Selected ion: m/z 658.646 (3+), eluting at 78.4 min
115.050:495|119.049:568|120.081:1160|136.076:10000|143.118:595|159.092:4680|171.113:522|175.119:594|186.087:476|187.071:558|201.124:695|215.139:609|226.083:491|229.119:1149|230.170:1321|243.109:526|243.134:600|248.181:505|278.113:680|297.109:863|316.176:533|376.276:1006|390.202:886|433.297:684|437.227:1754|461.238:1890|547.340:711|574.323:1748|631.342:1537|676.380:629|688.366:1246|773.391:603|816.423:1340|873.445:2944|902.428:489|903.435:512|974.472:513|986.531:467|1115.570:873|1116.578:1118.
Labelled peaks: 297.11: y2 +YD, 390.20: b1 +[+229.1629]-C[+57.0215], 461.24: b2 +A, 574.32: b3 +L, 631.34: b4 +G, 688.37: b5 +G, 816.42: b6 +Q, 873.45: b7 +G, 986.53: b8 +L, 1115.57: b9 +E, 115.05: internal GG, 143.12: internal LG-CO, 171.11: internal LG, 186.09: internal GQ, 201.12: internal EV-CO, 215.14: internal LE-CO, 229.12: internal EV, 243.11: internal GGQ, 243.13: internal LE, 278.11: internal YN, 136.08: imm. Y, 159.09: imm. W, 230.17: whole tag, 1116.58: b9 iso1
Candidate sequences:
  [+229.1629]-C[+57.0215]ALGGQGLEVYNWYD - very high
Modifications: a TMT 6/10/11-plex tag on the N-terminus and carbamidomethylation on C1
Elemental formula: C86[13C]4H129N20[15N]O27S
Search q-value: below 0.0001
Neutral mass: 1972.916 Da

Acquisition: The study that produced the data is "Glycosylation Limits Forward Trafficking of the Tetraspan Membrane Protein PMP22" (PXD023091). Source species: Homo sapiens. Experimental condition: strain: HEK293; material: cell lysate; treatment: anti-myc co-immunoprecipitation (PMP22 bait); extract: anti-myc immunoprecipitate; method: TMT 6-plex, MudPIT LC-MS/MS. Peptides were generated by digestion with trypsin. Spectra were acquired by HCD fragmentation.